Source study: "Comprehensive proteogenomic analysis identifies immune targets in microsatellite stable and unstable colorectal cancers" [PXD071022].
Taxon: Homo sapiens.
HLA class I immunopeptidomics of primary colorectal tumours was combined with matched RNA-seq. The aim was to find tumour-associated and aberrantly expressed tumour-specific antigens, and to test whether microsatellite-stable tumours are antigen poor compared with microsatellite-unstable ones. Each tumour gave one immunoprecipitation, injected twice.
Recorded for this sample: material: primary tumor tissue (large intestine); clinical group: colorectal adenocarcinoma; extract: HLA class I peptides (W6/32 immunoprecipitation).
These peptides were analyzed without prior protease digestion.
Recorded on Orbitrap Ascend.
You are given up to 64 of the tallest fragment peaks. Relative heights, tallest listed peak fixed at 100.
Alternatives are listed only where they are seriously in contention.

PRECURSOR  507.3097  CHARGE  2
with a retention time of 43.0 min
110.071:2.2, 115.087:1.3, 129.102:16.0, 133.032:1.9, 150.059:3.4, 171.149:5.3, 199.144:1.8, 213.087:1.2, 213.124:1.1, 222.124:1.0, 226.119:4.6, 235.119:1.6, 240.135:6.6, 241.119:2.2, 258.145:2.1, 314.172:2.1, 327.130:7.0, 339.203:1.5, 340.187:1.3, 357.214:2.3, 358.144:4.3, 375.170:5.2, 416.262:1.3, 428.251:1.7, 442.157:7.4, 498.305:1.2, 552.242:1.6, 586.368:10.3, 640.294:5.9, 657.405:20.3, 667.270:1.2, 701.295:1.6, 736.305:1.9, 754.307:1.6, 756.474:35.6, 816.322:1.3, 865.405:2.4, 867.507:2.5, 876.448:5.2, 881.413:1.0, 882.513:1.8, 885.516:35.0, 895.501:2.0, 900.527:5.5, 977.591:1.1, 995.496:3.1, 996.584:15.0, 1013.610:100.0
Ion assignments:
y3 416.26
y5 586.37
y6 657.41
y7 756.47
y8 885.52
b2 258.15
b3 357.21
b4 428.25
b8 882.51
y8-H2O 867.51
b2-H2O 240.14
b2-NH3 241.12
b3-H2O 339.20
b3-NH3 340.19
precursor-H2O^2 498.31
precursor 1013.61
Plausible peptides:
1) KEVAGLRQL: 99%
PTMs: none
Elemental formula: C44H80N14O13
Calculated monoisotopic mass: 1012.6029 Da
Intensity explained: 66%
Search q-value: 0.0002
Protein match: Ribosome-binding protein 1 (RRBP1, Q9P2E9)
Protein positions: 1221-1229
Neutral mass: 1012.605 Da
Likely interfering peptide: VVDPNDPQM/2 at m/z 507.73, with y1 150.06, b2 199.14, b3 314.17, y3 375.17, b6 640.29, y6 701.30, y7 816.32, b8 865.41